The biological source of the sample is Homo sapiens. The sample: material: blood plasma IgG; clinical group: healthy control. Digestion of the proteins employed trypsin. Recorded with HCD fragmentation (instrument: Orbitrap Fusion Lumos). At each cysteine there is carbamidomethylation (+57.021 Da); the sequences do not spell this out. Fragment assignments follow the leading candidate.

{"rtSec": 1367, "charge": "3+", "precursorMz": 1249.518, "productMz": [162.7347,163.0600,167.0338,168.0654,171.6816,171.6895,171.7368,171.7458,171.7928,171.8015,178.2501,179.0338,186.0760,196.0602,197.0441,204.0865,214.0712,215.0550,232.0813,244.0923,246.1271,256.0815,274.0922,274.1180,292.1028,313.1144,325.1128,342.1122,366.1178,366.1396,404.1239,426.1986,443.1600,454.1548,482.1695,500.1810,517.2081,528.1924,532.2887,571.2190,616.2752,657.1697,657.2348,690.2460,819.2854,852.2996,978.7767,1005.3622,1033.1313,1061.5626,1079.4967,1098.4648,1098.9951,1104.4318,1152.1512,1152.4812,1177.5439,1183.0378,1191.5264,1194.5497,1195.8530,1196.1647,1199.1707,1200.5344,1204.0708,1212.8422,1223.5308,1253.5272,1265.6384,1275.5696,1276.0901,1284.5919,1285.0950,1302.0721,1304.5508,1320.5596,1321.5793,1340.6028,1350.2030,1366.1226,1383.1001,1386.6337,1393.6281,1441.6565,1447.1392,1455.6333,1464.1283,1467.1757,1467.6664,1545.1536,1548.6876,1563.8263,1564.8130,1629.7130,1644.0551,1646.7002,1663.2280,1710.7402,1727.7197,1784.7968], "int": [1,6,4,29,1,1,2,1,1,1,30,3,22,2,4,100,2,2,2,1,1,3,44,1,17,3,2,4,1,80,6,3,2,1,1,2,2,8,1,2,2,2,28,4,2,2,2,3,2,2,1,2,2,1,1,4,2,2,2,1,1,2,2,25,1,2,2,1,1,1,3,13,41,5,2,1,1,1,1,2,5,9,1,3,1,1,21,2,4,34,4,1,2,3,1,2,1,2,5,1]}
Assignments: 532.2887 y(4), 244.0923 b(2), 404.1239 b(3), 517.2081 b(4), 616.2752 b(5), 1223.5308 b(10), 500.1810 b(4)-NH3, 168.0654 HexNAc-2H2O, 186.0760 HexNAc-H2O, 204.0865 HexNAc, 274.0922 NeuAc-H2O, 292.1028 NeuAc, 366.1396 HexHexNAc, 528.1924 Hex2HexNAc, 657.2348 HexHexNAcNeuAc, 1098.9951 Y0²⁺, 1200.5344 Y1²⁺, 1302.0721 Y2²⁺, 1383.1001 Y3²⁺, 1464.1283 Y4²⁺, 1545.1536 Y5²⁺
Likeliest peptide: DQCIVDDITYNVN(HexNAc3Hex4NeuAc1)DTFHK via the M+1 peak, probability 0.90
Formula: C153H237N29O77S | Share of listed intensity explained: 64% | Source protein: Fibronectin (FN1, P02751) | Protein positions: 516-533 | Species: Homo sapiens | Measured neutral mass: 3745.532 Da (M+1 peak)